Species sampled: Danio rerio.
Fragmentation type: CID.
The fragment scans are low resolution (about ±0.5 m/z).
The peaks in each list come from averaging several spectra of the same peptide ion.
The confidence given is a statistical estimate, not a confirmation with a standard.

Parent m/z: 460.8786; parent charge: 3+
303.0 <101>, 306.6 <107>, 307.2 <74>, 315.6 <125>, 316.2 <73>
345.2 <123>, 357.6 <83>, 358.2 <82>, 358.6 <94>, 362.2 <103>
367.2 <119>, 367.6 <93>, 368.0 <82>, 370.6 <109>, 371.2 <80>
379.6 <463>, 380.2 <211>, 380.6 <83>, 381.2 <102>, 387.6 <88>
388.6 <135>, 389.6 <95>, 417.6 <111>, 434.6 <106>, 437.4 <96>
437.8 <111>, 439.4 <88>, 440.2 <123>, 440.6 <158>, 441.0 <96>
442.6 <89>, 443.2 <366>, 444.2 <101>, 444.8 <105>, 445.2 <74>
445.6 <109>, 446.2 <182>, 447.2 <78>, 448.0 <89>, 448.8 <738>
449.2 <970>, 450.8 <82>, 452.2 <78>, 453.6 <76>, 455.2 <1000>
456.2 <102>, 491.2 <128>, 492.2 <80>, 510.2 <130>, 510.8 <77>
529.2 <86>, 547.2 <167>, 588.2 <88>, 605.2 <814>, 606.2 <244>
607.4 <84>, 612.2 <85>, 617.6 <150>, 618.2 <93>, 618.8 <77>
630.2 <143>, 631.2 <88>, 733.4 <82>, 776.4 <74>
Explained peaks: 362.2: y3, 491.2: y4, 605.2: y5, 733.4: y6, 367.2: y6^2, 446.2: b3, 547.2: b4, 776.4: b6, 388.6: b6^2, 510.2: b8^2, 529.2: b4-H2O, 379.6: b6-H2O^2, 455.2: prec-H2O^3, 606.2: y5 isotope
Best match: WC[Carbamidomethyl]VTTQNEQSK
Match confidence: 99%
Mods: carbamidomethylation on C2 | Formula: C57H89N17O21S | Explained intensity: 36% | Bond coverage: 6 of 10